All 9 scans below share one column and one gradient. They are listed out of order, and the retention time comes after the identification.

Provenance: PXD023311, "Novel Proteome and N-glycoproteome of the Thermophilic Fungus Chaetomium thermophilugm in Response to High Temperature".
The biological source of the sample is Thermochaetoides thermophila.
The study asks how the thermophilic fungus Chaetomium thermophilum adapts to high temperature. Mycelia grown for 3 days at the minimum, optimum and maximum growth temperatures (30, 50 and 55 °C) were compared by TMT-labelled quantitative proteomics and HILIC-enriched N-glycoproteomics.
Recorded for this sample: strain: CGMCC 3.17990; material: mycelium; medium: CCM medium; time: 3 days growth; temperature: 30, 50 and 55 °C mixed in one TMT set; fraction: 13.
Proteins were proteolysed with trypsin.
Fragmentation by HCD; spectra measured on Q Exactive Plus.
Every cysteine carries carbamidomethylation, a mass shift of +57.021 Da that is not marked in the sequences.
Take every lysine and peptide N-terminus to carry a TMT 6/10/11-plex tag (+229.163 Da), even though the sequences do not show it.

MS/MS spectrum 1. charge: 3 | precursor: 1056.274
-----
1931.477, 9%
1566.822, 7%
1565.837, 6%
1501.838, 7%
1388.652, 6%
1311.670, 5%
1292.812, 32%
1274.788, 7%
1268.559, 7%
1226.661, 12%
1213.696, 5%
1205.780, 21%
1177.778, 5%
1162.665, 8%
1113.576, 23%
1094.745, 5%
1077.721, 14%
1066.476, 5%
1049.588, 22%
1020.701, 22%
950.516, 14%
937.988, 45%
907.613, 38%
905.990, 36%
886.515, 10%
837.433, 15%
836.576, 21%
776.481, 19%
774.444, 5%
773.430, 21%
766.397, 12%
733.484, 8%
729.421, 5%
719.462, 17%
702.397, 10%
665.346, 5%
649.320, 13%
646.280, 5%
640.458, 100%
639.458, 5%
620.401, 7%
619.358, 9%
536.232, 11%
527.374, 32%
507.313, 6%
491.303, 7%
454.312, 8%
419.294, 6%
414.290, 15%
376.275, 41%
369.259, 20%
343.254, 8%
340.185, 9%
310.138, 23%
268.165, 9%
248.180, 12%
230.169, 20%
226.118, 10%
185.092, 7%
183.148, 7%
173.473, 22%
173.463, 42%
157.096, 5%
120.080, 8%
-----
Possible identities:
1. IALLPVALGQSPPDPELIYLAM(+15.99)QDK (probable)
Fragment assignments: int SP-CO 157.096, int SP 185.092, tag ion 230.169, int PVA 268.165, int PPD 310.138, int PEL 340.185, b1 343.254, y1 376.275, b2 414.290, y2 491.303, b3 527.374, int PPDPE 536.232, y3 619.358, b4 640.458, int PPDPEL 649.320, int PDPELI 665.346, y4-CH4SO 702.397, int PELIYL 729.421, y4 766.397, y5-CH4SO 773.430, b6 836.576, y5 837.433, y6-CH4SO 886.515, y14-CH4SO++ 905.990, b7 907.613, y14++ 937.988, y6 950.516, b8 1020.701, b9 1077.721, y7 1113.576, y8-CH4SO 1162.665, a10 1177.778, b10 1205.780, y8 1226.661, b11-H2O 1274.788, b11 1292.812, y11-CH4SO 1501.838, y11 1565.837
Recorded at 35.3 min

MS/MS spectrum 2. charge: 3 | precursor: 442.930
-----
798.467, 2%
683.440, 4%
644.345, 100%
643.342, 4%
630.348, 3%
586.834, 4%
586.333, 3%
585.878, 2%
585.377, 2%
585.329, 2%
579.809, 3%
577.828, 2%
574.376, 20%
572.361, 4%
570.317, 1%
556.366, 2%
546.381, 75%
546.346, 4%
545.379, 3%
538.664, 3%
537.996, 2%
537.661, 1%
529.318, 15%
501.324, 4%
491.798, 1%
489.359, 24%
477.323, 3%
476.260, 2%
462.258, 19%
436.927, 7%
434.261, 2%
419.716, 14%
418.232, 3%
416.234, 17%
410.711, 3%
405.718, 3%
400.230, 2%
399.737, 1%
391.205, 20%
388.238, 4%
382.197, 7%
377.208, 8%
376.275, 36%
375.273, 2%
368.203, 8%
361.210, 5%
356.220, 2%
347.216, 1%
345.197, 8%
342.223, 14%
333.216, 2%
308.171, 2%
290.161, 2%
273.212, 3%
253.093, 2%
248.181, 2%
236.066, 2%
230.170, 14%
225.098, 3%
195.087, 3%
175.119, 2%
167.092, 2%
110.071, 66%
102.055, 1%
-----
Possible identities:
1. DALN(+0.98)HGLK (confident)
Fragment assignments: imm. H 110.071, int HG-CO 167.092, int HG 195.087, int N(+0.98)H-CO 225.098, tag ion 230.170, int N(+0.98)H 253.093, int HGL 308.171, y4++ 342.223, b1 345.197, y1 376.275, b5-H2O++ 382.197, a2 388.238, b5++ 391.205, y5++ 399.737, b6-H2O++ 410.711, b2 416.234, b6++ 419.716, p-H2O+++ 436.927, b7++ 476.260, y2 489.359, y7++ 491.798, a3 501.324, b3 529.318, y3 546.381, b4 644.345, y4 683.440, y5 798.467
Recorded at 14.4 min

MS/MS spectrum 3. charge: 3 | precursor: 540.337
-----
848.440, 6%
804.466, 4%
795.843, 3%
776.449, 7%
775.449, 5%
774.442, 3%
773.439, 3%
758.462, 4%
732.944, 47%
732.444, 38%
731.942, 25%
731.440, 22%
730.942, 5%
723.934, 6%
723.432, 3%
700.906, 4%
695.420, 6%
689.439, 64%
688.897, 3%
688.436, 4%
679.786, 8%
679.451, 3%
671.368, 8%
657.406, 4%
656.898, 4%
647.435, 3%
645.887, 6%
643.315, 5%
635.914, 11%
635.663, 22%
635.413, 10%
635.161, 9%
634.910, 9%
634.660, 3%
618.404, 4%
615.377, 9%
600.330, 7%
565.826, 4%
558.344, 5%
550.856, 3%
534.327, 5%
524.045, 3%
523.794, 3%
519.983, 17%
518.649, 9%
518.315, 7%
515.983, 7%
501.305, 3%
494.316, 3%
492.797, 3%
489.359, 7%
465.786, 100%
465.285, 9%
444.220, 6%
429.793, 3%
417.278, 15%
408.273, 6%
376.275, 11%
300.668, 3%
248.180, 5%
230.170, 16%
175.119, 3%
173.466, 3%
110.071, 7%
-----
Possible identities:
1. VKEN(+0.98)AELK (confident)
Fragment assignments: tag ion 230.170, y1 376.275, b3++ 408.273, b4++ 465.786, y2 489.359, b5-NH3++ 492.797, b5++ 501.305, b6++ 565.826, y3 618.404, y7++ 645.887, y4 689.439, y5 804.466
Recorded at 13.7 min

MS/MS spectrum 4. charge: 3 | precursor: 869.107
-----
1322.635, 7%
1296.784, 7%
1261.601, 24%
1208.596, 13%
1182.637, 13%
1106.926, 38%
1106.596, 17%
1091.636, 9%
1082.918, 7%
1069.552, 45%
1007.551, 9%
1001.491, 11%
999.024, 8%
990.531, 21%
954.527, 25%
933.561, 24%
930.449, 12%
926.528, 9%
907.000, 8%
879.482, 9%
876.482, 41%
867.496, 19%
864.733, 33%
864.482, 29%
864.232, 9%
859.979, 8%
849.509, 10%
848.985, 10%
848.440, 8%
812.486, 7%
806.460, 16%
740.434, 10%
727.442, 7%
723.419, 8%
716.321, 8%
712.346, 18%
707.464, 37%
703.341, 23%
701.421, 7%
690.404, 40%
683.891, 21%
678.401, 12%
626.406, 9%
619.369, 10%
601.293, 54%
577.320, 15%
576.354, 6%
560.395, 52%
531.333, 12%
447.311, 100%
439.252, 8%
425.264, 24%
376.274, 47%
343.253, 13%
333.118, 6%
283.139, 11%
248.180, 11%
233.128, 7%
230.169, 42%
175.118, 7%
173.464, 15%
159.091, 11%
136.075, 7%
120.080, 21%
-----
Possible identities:
1. ISM(+15.99)LWNW(+31.99)NTIDSCFIAK (probable)
Fragment assignments: imm. F 120.080, imm. W 159.091, tag ion 230.169, int NW(+31.99) 333.118, b1 343.253, y1 376.274, y2 447.311, y3 560.395, b3 577.320, b4-CH4SO 626.406, b4 690.404, y4 707.464, b5-CH4SO 812.486, y5 867.496, b5 876.482, b6-CH4SO 926.528, y6 954.527, b6 990.531, y7 1069.552, y8 1182.637, b7 1208.596, b8 1322.635
Recorded at 34.2 min

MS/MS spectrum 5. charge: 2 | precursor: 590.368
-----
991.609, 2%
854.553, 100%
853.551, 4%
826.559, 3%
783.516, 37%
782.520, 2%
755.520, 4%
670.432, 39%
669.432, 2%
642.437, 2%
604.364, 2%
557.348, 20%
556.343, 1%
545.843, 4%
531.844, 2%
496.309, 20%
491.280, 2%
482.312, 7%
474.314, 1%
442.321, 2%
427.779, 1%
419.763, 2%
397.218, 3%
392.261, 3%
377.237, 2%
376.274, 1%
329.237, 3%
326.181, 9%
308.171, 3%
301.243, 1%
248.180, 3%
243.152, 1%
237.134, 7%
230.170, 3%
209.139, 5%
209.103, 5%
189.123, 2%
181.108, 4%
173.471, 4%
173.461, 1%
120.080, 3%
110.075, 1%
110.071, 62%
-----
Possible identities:
1. VLDLIAHVA (confident)
Fragment assignments: imm. H 110.071, int AH-CO 181.108, y2 189.123, int AH 209.103, int HV-CO 209.139, tag ion 230.170, int HV 237.134, a1 301.243, y3-H2O 308.171, y3 326.181, b1 329.237, y4 397.218, b2 442.321, b7++ 496.309, b8++ 545.843, b3 557.348, a4 642.437, b4 670.432, a5 755.520, b5 783.516, a6 826.559, b6 854.553, b7 991.609
Recorded at 33.4 min

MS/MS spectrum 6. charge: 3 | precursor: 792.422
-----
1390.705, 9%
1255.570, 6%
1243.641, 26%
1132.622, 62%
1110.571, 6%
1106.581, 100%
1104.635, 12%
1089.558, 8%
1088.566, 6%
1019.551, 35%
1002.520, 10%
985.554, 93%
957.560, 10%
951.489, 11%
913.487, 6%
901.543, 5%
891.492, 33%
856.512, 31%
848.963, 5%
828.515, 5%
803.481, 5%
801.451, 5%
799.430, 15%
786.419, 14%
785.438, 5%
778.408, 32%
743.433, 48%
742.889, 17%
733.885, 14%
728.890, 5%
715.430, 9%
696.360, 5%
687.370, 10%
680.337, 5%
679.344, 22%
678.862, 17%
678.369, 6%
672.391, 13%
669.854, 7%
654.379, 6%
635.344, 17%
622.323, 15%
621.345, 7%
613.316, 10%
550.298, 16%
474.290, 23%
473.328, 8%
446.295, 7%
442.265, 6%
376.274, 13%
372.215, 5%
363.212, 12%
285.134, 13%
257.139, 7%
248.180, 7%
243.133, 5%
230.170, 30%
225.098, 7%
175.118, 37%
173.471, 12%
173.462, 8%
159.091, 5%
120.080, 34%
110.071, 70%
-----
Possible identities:
1. PFPTALEFHSQLVEFLDR (confident)
Fragment assignments: imm. H 110.071, imm. F 120.080, y1 175.118, int HS 225.098, tag ion 230.170, int LE 243.133, int FH-CO 257.139, int FH 285.134, a2 446.295, b2 474.290, y4 550.298, y10-H2O++ 613.316, y10++ 622.323, b9++ 635.344, b4-H2O 654.379, b10-H2O++ 669.854, b4 672.391, b10++ 678.862, y5 679.344, a5 715.430, b11-H2O++ 733.885, b11++ 742.889, b5 743.433, y6 778.408, p-H2O+++ 786.419, b12++ 799.430, a6 828.515, b13++ 848.963, b6 856.512, y7 891.492, b14++ 913.487, y16++ 951.489, a7 957.560, b7 985.554, y8-NH3 1002.520, y8 1019.551, y9-H2O 1088.566, y9-NH3 1089.558, a8 1104.635, y9 1106.581, b8 1132.622, y10 1243.641, y11 1390.705
Recorded at 34.5 min

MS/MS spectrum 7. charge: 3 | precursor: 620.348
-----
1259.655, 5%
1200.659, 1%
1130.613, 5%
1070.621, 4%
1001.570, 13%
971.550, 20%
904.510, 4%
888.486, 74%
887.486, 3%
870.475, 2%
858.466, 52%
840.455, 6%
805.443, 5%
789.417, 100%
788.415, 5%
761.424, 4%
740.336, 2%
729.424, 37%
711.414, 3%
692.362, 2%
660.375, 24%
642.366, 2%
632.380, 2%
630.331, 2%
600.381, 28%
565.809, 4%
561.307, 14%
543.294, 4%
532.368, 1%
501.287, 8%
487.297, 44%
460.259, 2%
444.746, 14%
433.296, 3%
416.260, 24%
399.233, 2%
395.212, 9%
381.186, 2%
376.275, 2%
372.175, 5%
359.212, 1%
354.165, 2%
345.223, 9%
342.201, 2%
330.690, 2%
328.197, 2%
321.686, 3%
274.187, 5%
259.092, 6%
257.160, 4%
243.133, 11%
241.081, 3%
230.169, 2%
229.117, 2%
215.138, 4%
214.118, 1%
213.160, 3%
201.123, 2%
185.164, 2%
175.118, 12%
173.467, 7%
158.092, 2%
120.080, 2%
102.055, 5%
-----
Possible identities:
1. ETTVEVLEELAAAVR (confident)
Fragment assignments: imm. E 102.055, y1-NH3 158.092, y1 175.118, int VL-CO 185.164, int TV 201.123, int VL 213.160, int AAA 214.118, int LE-CO 215.138, int VE 229.117, tag ion 230.169, int EE-H2O 241.081, int LE 243.133, y2-NH3 257.160, int EE 259.092, y2 274.187, y3-NH3 328.197, int EVL 342.201, y3 345.223, int LEE-H2O 354.165, b1 359.212, int LEE 372.175, y4-NH3 399.233, y4 416.260, b2 460.259, y5 487.297, b3-H2O 543.294, b3 561.307, y6 600.381, a4 632.380, b4-H2O 642.366, b4 660.375, y7-H2O 711.414, y7 729.424, a5 761.424, b5 789.417, y8-H2O 840.455, y8 858.466, b6-H2O 870.475, b6 888.486, y9 971.550, b7 1001.570, y10 1070.621, b8 1130.613, b9 1259.655
Recorded at 36.1 min

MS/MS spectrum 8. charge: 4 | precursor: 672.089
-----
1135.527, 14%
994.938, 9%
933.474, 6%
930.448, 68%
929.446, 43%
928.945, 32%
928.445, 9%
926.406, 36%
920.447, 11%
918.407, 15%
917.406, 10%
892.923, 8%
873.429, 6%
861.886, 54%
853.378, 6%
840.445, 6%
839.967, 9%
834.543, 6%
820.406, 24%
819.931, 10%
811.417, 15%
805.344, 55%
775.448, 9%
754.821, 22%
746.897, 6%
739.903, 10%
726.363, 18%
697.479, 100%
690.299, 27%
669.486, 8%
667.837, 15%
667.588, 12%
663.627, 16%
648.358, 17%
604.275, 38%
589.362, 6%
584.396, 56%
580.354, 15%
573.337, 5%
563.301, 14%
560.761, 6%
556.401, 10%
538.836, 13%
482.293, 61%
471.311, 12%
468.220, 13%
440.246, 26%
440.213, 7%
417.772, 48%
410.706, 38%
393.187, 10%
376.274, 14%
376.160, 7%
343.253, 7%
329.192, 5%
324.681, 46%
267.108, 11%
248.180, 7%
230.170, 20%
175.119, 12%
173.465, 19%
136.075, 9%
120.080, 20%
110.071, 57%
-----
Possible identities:
1. LAGLIHELTEGDSGGAN(+0.98)GDYRGPR (confident)
Fragment assignments: imm. H 110.071, imm. Y 136.075, y1 175.119, tag ion 230.170, int HE 267.108, y5++ 324.681, y3 329.192, b1 343.253, y7++ 410.706, b6++ 417.772, y8++ 468.220, b3 471.311, b7++ 482.293, b8++ 538.836, a4 556.401, y11++ 560.761, b9-H2O++ 580.354, b4 584.396, b9++ 589.362, y12++ 604.275, y5 648.358, y19+++ 663.627, p-H2O++++ 667.588, p-NH3++++ 667.837, a5 669.486, y14++ 690.299, b5 697.479, b12++ 739.903, y15++ 754.821, y16++ 805.344, y7 820.406, b6 834.543, b15++ 840.445, y17-NH3++ 853.378, y17++ 861.886, y8-NH3 918.407, y18++ 926.406, b17++ 933.474, y19++ 994.938
Recorded at 31.3 min

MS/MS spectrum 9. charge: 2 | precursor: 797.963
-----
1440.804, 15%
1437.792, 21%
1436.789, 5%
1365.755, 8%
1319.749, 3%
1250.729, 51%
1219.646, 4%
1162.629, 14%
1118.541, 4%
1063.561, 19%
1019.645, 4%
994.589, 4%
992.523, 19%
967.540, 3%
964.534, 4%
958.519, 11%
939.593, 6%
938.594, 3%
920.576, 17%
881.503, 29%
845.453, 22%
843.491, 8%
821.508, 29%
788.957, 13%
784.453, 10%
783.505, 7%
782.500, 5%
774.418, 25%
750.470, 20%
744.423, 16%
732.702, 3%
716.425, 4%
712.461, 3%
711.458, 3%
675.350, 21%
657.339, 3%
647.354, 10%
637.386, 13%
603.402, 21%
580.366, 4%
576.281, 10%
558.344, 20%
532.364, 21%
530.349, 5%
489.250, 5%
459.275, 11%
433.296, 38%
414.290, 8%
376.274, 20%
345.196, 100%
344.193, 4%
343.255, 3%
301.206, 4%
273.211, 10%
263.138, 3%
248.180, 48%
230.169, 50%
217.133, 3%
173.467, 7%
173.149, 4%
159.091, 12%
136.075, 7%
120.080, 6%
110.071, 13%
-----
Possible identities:
1. N(+0.98)GSSVVAFAVGK (confident)
Fragment assignments: imm. F 120.080, tag ion 230.169, b1 345.196, y1 376.274, y2 433.296, b3 489.250, y3 532.364, b4 576.281, y4 603.402, a5 647.354, b5-H2O 657.339, b5 675.350, y5 750.470, b6 774.418, p-H2O++ 788.957, y6 821.508, b7 845.453, y7 920.576, a8 964.534, b8 992.523, y8 1019.645, b9 1063.561, b10 1162.629, b11 1219.646, y11 1250.729
Recorded at 26.9 min